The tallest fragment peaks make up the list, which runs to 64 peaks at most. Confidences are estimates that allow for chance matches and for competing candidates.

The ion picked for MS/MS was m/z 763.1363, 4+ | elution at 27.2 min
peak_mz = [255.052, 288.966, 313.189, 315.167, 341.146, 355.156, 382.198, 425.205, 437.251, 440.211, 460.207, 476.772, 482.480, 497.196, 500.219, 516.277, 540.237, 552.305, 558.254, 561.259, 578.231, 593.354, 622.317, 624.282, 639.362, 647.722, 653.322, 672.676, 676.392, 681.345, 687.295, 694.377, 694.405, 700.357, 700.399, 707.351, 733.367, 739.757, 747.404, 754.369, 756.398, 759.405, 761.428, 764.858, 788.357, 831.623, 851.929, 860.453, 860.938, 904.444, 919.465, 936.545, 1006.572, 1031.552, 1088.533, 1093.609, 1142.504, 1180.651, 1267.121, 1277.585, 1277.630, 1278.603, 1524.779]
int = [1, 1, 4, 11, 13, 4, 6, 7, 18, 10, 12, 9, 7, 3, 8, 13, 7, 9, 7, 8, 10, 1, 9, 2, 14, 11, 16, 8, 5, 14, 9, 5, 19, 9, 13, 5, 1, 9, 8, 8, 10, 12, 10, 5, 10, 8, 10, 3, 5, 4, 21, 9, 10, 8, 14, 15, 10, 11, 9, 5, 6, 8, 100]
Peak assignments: y5 at 593.354 | y6 at 694.405 | y9 at 1006.572 | y10 at 1093.609 | y11 at 1180.651 | y12^2 at 639.362 | y16^2 at 860.453 | b8 at 756.398 | y6-H2O at 676.392 | y13-H2O^2 at 694.377 | y14-NH3^2 at 759.405 | y16-NH3^2 at 851.929 | y21-NH3^2 at 1088.533 | y25-H2O^2 at 1267.121 | b7-H2O at 681.345 | internal ALQ at 313.189 | internal PSTSGQ at 558.254
Match: SVALQEAGTTPSTSGQEQPSSAQLTPAHLR
Certainty: very likely, 90%
Runners-up: none in contention
PTMs: none | Monoisotopic mass: 3048.5112 Da | Error: +1.6 ppm | Explained intensity: 26% | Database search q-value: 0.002 | Organism: Chlamydomonas reinhardtii | Neutral mass: 3048.516 Da

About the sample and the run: Taxonomy: Chlamydomonas reinhardtii. Recorded for this sample: material: purified mitochondria; extract: immunoprecipitation eluate. Proteolysis was carried out with trypsin. MS instrument: Q Exactive.